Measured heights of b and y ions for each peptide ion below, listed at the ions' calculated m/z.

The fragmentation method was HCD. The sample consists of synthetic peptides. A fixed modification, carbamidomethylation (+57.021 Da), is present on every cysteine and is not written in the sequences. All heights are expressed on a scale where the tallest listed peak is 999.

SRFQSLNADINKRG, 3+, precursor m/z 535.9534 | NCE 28
294.185 333 y5++
351.698 333 y6++
387.217 333 y7++
417.217 166 b7++
444.238 500 y8++
452.735 166 b8++
474.278 666 y4+
519.267 333 b4+
587.362 500 y5+
606.299 999 b5+
702.389 999 y6+
719.383 833 b6+
773.426 666 y7+
833.426 333 b7+
887.469 666 y8+
1019.490 333 b9+

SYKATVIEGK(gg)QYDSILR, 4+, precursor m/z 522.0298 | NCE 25
175.119 110 y1+
251.103 30 b2+
276.145 10 b5++
288.203 170 y2+
325.679 30 b6++
382.221 20 b7++
383.708 10 y6++
401.287 100 y3+
446.742 40 b8++
447.738 20 y7++
450.235 30 b4+
479.256 120 y11+++
488.319 340 y4+
533.267 80 b13+++
551.282 230 b5+
568.807 130 y8++
596.322 60 b10++
597.317 539 y9++
603.346 310 y5+
612.339 100 y15+++
650.351 999 b6+
660.351 50 b11++
661.839 470 y10++
718.381 330 y11++
763.435 180 b7+
766.409 230 y6+
842.912 30 b14++
894.468 180 y7+

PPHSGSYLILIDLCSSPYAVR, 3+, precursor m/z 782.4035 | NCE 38
175.119 280 y1+
274.187 60 y2+
303.174 20 y5++
345.224 70 y3+
363.664 40 b7++
419.204 60 b4+
420.206 130 b8++
476.225 20 b5+
476.748 110 b9++
508.288 50 y4+
533.290 70 b10++
563.257 70 b6+
605.341 470 y5+
692.373 320 y6+
726.321 380 b7+
779.405 599 y7+
839.405 999 b8+
939.435 709 y8+
952.489 959 b9+
1052.519 330 y9+
1065.573 360 b10+
1167.546 410 y10+
1178.657 20 b11+
1280.630 100 y11+
1293.684 90 b12+
1393.714 50 y12+
1406.768 20 b13+

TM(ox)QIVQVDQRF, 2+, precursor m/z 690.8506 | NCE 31
249.090 509 b2+
322.187 80 y2+
377.149 589 b3+
450.246 559 y3+
490.233 260 b4+
565.273 250 y4+
589.301 80 b5+
608.311 30 b10++
664.341 250 y5+
717.360 40 b6+
792.400 579 y6+
891.468 999 y7+
1004.552 360 y8+
1132.611 529 y9+

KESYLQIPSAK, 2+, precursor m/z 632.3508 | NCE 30
147.113 120 y1+
218.150 90 y2+
258.145 100 b2+
305.182 70 y3+
345.177 60 b3+
375.195 20 b6++
402.235 999 y4+
508.240 50 b4+
515.319 170 y5+
559.298 10 b10++
568.303 20 y10++
621.324 90 b5+
643.377 130 y6+
749.383 100 b6+
756.461 140 y7+
862.467 240 b7+
919.525 80 y8+
1006.557 400 y9+
1046.552 30 b9+
1117.589 80 b10+
1135.599 230 y10+

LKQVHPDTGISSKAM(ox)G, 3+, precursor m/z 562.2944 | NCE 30
223.075 170 y2+
242.186 280 b2+
294.112 160 y3+
409.730 260 b7++
488.764 120 b9++
509.239 260 y5+
540.255 829 y11++
545.306 150 b10++
596.271 999 y6+
606.372 749 b5+
608.785 330 y12++
658.319 220 y13++
722.348 979 y14++
766.376 290 y8+
786.396 509 y15++
867.424 260 y9+
976.521 240 b9+
982.451 180 y10+
1079.504 370 y11+

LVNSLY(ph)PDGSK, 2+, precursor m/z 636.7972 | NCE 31
147.113 70 y1+
213.160 390 b2+
234.145 20 y2+
291.166 220 y3+
327.203 90 b3+
406.193 60 y4+
414.235 40 b4+
430.184 80 y7++
473.700 90 y8++
503.246 999 y5+
530.721 60 y9++
580.255 20 y10++
746.276 470 y6+
859.360 260 y7+
946.392 380 y8+
1060.435 639 y9+
1159.503 60 y10+

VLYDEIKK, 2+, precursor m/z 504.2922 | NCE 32
213.160 340 b2+
316.684 20 y5++
398.216 180 y6++
454.758 410 y7++
632.361 40 y5+
795.425 999 y6+
908.509 340 y7+

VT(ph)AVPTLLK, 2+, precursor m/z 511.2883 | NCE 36
147.113 110 y1+
260.197 120 y2+
281.090 20 b2+
286.194 60 y5++
352.127 20 b3+
373.281 90 y3+
474.329 50 y4+
571.381 999 y5+
670.450 110 y6+
741.487 130 y7+

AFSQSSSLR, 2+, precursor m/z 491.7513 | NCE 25
175.119 30 y1+
219.113 330 b2+
288.203 20 y2+
306.145 70 b3+
339.182 40 y6++
375.235 30 y3+
382.698 160 y7++
434.203 10 b4+
456.233 90 y8++
462.267 120 y4+
549.299 420 y5+
677.358 180 y6+
764.390 999 y7+
911.458 20 y8+

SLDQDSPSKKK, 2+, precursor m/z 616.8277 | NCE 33
147.113 330 y1+
201.123 490 b2+
275.208 190 y2+
316.150 230 b3+
403.303 60 y3+
459.256 110 y8++
516.770 450 y9++
559.236 90 b5+
573.312 150 y10++
587.388 380 y5+
646.268 50 b6+
674.420 509 y6+
789.446 529 y7+
917.505 250 y8+
1032.532 999 y9+
1086.543 160 b10+

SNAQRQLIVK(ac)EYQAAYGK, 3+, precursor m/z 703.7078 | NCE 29
147.113 180 y1+
202.082 240 b2+
204.134 430 y2+
273.119 50 b3+
343.172 120 b6++
367.198 480 y3+
399.714 270 b7++
400.701 30 y7++
438.235 360 y4+
456.257 140 b8++
509.272 470 y5+
550.275 250 y9++
557.279 100 b5+
590.844 40 b10++
599.809 120 y10++
637.330 300 y6+
655.365 40 b11++
685.338 320 b6+
798.422 949 b7+
800.394 819 y7+
854.973 30 y14++
911.506 999 b8+
919.002 50 y15++
929.436 929 y8+
953.495 40 b16++
954.521 270 y16++
1010.574 789 b9+
1099.542 719 y9+
1180.680 130 b10+
1198.610 609 y10+
1311.694 100 y11+

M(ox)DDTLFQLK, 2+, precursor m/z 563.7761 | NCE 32
147.113 410 y1+
260.197 529 y2+
263.070 450 b2+
324.708 10 y5++
378.097 240 b3+
388.255 340 y3+
479.144 170 b4+
490.258 60 y8++
535.324 999 y4+
592.228 80 b5+
648.408 509 y5+
739.297 30 b6+
749.456 549 y6+
864.483 500 y7+
867.355 10 b7+
979.509 330 y8+

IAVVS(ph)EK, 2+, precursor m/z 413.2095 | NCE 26
147.113 240 y1+
185.128 999 b2+
276.155 60 y2+
284.197 90 b3+
321.149 90 y5++
443.154 90 y3+
542.222 120 y4+
550.264 90 b5+
641.291 839 y5+
712.328 929 y6+